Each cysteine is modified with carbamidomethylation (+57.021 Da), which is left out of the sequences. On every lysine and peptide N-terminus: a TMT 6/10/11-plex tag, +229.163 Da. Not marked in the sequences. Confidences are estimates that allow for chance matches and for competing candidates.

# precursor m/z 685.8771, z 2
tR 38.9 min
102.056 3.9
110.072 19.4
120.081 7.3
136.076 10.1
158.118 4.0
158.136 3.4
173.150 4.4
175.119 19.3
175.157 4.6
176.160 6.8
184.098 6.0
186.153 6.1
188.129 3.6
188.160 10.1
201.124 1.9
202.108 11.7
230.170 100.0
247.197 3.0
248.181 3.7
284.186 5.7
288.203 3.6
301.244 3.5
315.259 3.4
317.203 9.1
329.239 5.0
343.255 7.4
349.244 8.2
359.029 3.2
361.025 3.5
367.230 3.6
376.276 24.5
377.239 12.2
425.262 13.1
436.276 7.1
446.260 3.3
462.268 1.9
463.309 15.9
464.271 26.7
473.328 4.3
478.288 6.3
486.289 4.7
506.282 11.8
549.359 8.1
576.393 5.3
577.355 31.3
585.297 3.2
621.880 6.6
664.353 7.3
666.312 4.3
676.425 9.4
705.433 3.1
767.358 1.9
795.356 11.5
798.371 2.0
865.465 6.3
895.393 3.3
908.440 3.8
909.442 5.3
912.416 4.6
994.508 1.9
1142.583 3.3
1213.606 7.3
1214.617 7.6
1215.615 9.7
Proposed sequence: FECEISK
Probability correct: 99%
Elemental formula: C55[13C]8H101N11[15N]2O18S
Precursor mass error: +5.8 ppm
Backbone bonds with an ion: 6 of 6
Source protein: Titin (Ttn, A2ASS6)
Position in protein: 14182-14188
Taxon: Mus musculus
Neutral mass: 1369.740 Da
Order taken from the database: none
Ions assigned: 102.056 imm(E) | 120.081 imm(F) | 230.170 tag ion | 349.244 a1 | 376.276 y1 | 377.239 b1 | 463.309 y2 | 478.288 a2 | 506.282 b2 | 576.393 y3 | 666.312 b3 | 705.433 y4 | 767.358 a4 | 795.356 b4 | 865.465 y5 | 908.440 b5 | 994.508 y6

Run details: The sample material stems from Mus musculus. Recorded for this sample: strain: C57BL/6 background; material: tibialis anterior muscle; health: mixed: healthy and Duchenne muscular dystrophy models; time: 16 weeks of age; multiplexed genotypes: wild type, mdx, mdx52 (3 mice each); fraction: IEF fraction 62. Enzymatic digestion was performed using trypsin. Acquisition details: instrument Q Exactive, fragmentation HCD.